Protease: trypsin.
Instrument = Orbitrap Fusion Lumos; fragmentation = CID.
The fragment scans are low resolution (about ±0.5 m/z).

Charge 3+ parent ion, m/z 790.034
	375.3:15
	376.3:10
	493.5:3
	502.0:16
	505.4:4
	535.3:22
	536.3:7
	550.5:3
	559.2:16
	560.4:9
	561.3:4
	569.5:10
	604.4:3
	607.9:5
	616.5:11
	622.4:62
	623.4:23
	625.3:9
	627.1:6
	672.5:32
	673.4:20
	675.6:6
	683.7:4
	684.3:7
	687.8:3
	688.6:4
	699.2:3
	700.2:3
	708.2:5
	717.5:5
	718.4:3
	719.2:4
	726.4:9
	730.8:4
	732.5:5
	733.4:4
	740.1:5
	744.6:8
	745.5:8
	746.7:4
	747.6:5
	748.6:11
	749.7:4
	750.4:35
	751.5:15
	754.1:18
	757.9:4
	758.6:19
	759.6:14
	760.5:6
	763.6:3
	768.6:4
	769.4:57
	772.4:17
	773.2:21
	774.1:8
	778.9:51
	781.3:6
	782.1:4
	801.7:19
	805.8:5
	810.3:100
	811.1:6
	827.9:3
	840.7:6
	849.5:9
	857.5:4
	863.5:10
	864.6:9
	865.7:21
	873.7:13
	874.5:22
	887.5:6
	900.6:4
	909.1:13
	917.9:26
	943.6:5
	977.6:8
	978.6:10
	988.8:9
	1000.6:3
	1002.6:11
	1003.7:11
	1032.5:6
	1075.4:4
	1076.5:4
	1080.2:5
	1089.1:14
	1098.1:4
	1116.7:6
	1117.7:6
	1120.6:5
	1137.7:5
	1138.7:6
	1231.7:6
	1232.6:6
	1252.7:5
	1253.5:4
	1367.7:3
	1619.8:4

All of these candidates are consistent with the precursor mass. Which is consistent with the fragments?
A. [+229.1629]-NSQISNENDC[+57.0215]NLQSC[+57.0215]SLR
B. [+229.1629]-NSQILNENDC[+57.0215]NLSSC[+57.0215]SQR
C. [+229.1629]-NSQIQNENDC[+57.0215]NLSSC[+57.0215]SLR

[+229.1629]-NSQISNENDC[+57.0215]NLQSC[+57.0215]SLR, listed as A. Count the b and y ions that match: 20 for A, 3 for B and 5 for C.

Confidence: 0.99
Matched peaks: 375.3 (y_3), 535.3 (y_4), 622.4 (y_5), 750.4 (y_6), 863.5 (y_7), 977.6 (y_8), 1137.7 (y_9), 569.5 (y_9++), 1252.7 (y_10), 748.6 (y_12++), 672.5 (b_4), 873.7 (b_6), 1002.6 (b_7), 502.0 (b_7++), 1116.7 (b_8), 1231.7 (b_9), 616.5 (b_9++), 810.3 (b_12++), 917.9 (b_14++), 604.4 (y_5-H2O), 732.5 (y_6-H2O), 988.8 (b_15-H2O++), 536.3 (y_4 iso1), 623.4 (y_5 iso1), 751.5 (y_6 iso1), 1232.6 (b_9 iso1), 1253.5 (y_10 iso1)